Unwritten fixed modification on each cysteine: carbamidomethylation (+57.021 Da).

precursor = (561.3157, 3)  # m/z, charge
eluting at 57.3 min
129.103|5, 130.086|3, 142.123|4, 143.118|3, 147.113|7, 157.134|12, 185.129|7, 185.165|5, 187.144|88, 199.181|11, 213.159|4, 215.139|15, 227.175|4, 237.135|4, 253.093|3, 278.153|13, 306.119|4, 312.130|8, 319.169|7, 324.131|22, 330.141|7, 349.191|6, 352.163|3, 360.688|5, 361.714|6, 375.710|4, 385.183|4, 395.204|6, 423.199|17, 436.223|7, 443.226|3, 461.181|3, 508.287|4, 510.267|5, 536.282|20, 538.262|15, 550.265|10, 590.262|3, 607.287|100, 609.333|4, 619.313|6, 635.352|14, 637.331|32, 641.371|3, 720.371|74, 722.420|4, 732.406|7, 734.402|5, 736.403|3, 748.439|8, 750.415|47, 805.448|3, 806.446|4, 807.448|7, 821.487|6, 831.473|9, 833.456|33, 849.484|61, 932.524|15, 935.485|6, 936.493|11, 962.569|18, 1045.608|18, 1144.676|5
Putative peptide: TIADHVLVIIGNSAMK
Conf.: confident, 99%
Modifications: none
Molecular formula: C74H128N20O22S
Theoretical neutral mass: 1680.9233 Da
Error: +1.2 ppm
Bond coverage: 13 of 15
Taxon: Photorhabdus laumondii
Measured neutral mass: 1680.925 Da
Order not shown by the fragments: T1-I2, A3-D4
Marked peaks:
129.103|5 y1-H2O, 130.086|3 y1-NH3, 142.123|4 ?, 143.118|3 ?, 147.113|7 y1, 157.134|12 internal-IA-CO, 185.129|7 internal-IA, 185.165|5 internal-VL-CO, 187.144|88 a2, 199.181|11 internal-II-CO, 213.159|4 internal-VL, 215.139|15 b2, 227.175|4 internal-II, 237.135|4 internal-HV, 253.093|3 internal-DH, 278.153|13 y2, 306.119|4 ?, 312.130|8 ?, 319.169|7 b6^2, 324.131|22 internal-ADH, 330.141|7 internal-GNSA, 349.191|6 y3, 352.163|3 internal-DHV, 360.688|5 y7^2, 361.714|6 ?, 375.710|4 b7^2, 385.183|4 ?, 395.204|6 ?, 423.199|17 internal-ADHV, 436.223|7 y4, 443.226|3 ?, 461.181|3 ?, 508.287|4 ?, 510.267|5 a5, 536.282|20 ?, 538.262|15 b5, 550.265|10 y5, 590.262|3 y6-NH3, 607.287|100 y6, 609.333|4 a6, 619.313|6 ?, 635.352|14 ?, 637.331|32 b6, 641.371|3 y12^2, 720.371|74 y7, 722.420|4 a7, 732.406|7 b7-H2O, 734.402|5 y14^2, 736.403|3 ?, 748.439|8 ?, 750.415|47 b7, 805.448|3 ?, 806.446|4 ?, 807.448|7 ?, 821.487|6 a8, 831.473|9 b8-H2O, 833.456|33 y8, 849.484|61 b8, 932.524|15 y9, 935.485|6 ?, 936.493|11 ?, 962.569|18 b9, 1045.608|18 y10, 1144.676|5 y11

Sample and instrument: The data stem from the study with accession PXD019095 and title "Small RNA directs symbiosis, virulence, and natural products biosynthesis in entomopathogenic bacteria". organism=Photorhabdus laumondii. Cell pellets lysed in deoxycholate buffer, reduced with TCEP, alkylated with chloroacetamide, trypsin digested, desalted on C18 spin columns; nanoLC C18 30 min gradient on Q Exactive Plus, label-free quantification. Digested with trypsin.